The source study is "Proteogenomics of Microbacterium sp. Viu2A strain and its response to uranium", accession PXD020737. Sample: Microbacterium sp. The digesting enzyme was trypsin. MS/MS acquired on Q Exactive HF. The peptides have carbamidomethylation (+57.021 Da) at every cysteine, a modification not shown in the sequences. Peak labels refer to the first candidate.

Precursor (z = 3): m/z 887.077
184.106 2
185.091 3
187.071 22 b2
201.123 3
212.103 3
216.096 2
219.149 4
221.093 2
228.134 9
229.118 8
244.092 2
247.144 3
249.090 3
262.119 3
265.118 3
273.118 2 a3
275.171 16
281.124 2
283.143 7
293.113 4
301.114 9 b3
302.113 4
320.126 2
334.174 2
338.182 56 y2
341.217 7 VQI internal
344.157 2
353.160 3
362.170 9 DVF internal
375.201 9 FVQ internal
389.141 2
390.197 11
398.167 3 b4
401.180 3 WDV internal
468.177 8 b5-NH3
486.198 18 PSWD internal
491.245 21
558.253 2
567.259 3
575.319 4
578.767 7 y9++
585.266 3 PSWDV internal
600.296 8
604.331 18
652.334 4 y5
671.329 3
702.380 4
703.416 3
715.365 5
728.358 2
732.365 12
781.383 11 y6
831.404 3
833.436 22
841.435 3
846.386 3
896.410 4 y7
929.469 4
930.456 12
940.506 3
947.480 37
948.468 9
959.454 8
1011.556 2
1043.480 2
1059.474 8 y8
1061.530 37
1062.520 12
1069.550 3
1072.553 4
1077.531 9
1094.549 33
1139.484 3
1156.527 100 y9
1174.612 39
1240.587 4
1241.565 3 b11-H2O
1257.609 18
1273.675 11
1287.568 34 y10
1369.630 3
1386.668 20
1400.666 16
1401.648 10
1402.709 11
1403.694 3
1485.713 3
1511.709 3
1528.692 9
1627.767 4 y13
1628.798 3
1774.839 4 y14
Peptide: GENPSWDVFVQIMPYDEAKDYR
ID confidence: 0.99
Modifications: none
Monoisotopic mass: 2658.2061 Da
Intensity explained: 37%
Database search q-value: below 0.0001
Observed mass: 2658.209 Da
Order taken from the database: G1-E2, S5-V8, V10-I12, A18-D20, Y21-R22
Looks chimeric with: YGIGLAKGDDALVEYFNTQLTDGAK/3 at m/z 887.11, with 221.093 b2; 275.171 y3; 334.174 b3; 390.197 y4; 491.245 y5; 575.319 b6; 604.331 y6; 703.416 b7; 833.436 y8; 947.480 y9; 1061.530 b11; 1094.549 y10; 1174.612 b12; 1257.609 y11; 1273.675 b13; 1485.713 y13